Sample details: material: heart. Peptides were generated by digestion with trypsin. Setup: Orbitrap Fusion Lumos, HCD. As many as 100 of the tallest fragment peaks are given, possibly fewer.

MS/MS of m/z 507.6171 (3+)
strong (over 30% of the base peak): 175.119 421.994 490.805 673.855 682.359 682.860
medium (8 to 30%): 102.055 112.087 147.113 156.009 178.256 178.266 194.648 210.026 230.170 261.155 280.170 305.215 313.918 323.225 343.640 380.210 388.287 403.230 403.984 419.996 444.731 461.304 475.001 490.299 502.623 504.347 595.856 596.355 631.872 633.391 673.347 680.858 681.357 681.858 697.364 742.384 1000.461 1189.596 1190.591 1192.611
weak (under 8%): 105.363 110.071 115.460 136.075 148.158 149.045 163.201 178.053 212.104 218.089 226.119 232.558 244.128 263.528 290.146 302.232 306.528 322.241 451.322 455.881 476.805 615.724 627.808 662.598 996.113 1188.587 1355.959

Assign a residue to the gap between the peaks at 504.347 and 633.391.
Observed difference: 129.044. Matching residue: glutamate (E). Residue mass: 129.043.

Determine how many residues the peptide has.
A total of 10 residues.

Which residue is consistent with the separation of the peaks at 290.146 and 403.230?
The peaks are 113.084 apart, matching leucine or isoleucine (L/I) with residue mass 113.084.

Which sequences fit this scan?
AK[+304.2071]EEAERLDR
Confidence: 0.99

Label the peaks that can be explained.
| m/z | ion |
|---|---|
| 102.055 | immonium E |
| 112.087 | immonium R-NH3 |
| 175.119 | y1+ |
| 280.170 | y4++ |
| 290.146 | y2+ |
| 305.215 | cleaved tag |
| 380.210 | y6++ |
| 403.230 | y3+ |
| 444.731 | y7++ |
| 504.347 | b2+ |
| 633.391 | b3+ |
| 742.384 | y6-NH3+ |